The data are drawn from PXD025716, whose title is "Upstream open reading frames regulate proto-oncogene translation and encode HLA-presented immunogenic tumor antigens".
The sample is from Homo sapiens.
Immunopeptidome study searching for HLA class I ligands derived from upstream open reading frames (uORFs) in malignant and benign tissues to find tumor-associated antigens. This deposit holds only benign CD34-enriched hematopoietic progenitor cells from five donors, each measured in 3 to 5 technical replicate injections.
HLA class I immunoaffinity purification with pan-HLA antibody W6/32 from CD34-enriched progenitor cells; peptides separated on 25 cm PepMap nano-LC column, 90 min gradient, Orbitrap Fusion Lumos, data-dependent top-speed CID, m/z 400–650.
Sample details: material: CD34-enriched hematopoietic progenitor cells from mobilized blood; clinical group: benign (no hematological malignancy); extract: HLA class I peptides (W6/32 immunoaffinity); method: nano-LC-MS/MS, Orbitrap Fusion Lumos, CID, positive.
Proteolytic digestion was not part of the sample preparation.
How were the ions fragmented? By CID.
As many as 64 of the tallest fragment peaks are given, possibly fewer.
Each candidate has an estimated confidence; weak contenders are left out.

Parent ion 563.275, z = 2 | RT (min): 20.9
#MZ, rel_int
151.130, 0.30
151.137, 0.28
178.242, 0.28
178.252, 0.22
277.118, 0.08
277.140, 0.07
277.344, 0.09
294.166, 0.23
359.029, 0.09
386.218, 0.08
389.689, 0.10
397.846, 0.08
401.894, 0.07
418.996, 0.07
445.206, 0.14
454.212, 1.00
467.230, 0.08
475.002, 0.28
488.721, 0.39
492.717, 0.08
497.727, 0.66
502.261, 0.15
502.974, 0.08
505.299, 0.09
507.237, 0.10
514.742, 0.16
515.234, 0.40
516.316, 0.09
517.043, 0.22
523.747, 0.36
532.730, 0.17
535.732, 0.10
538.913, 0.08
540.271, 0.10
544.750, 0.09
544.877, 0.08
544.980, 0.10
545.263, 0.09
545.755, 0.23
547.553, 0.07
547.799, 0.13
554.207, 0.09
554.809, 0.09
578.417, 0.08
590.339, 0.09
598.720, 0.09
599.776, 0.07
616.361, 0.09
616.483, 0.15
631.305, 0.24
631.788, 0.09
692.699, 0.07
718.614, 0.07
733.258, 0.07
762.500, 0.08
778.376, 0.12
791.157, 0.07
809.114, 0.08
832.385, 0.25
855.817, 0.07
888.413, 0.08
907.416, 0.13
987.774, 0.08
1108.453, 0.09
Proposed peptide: HRHAEFESL
Assignment confidence: confident
Other possibilities: nothing close
PTMs: none | Formula: C49H72N16O15 | Calculated mass: 1124.5363 Da | Backbone bonds with an ion: 6 of 8 | Source protein: Lipopolysaccharide-responsive and beige-like anchor protein (LRBA, P50851) | Neutral mass: 1124.535 Da
Interpreted peaks: y(7) at 832.385, b(2) at 294.166, b(4) at 502.261, b(5) at 631.305, b(6) at 778.376, b(6)^2 at 389.689, b(7) at 907.416, b(7)^2 at 454.212, b(8)^2 at 497.727, b(2)-17 at 277.140, b(7)-18^2 at 445.206, b(8)-18^2 at 488.721